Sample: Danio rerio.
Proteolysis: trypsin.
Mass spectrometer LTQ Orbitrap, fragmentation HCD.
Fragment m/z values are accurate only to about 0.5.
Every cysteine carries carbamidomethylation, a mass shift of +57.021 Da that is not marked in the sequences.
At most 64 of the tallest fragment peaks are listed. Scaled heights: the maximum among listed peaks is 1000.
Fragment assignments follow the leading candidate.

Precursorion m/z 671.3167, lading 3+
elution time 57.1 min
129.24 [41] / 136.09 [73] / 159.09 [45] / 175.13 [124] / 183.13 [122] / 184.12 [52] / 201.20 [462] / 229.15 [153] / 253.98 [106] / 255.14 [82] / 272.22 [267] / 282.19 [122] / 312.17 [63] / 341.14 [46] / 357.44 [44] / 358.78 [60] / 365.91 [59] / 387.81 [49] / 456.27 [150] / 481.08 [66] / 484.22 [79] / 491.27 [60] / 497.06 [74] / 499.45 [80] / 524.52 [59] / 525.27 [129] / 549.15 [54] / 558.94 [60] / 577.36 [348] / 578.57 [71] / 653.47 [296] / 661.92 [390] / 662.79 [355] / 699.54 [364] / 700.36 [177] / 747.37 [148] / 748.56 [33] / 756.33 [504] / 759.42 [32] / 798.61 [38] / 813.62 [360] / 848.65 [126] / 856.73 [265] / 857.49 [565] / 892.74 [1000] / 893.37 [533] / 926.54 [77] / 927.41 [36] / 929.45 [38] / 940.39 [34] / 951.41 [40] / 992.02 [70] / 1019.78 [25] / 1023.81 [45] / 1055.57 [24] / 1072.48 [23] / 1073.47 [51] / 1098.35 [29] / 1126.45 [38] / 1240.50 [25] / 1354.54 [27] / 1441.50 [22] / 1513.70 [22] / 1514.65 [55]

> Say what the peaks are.
| m/z | ion |
|---|---|
| 892.74 | y15++ |
| 756.33 | y12++ |
| 201.20 | a2+ |
| 699.54 | y11++ |
| 813.62 | y13++ |
| 577.36 | y9++ |
| 272.22 | y2+ |
| 856.73 | y14++ |
| 229.15 | b2+ |
| 175.13 | y1+ |
| 282.19 | b3-H2O+ |
| 484.22 | b5-H2O+ |
| 926.54 | y7+ |
| 136.09 | Imm-Y |
| 927.41 | y7+ 13C |

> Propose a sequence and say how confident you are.
EVASDLEDARYQYAEPR (99%)

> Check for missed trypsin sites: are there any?
1; cleavage was missed after R10.

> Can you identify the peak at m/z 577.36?
The ion y9++ accounts for m/z 577.36: the last 9 residues (ARYQYAEPR), charge 2+.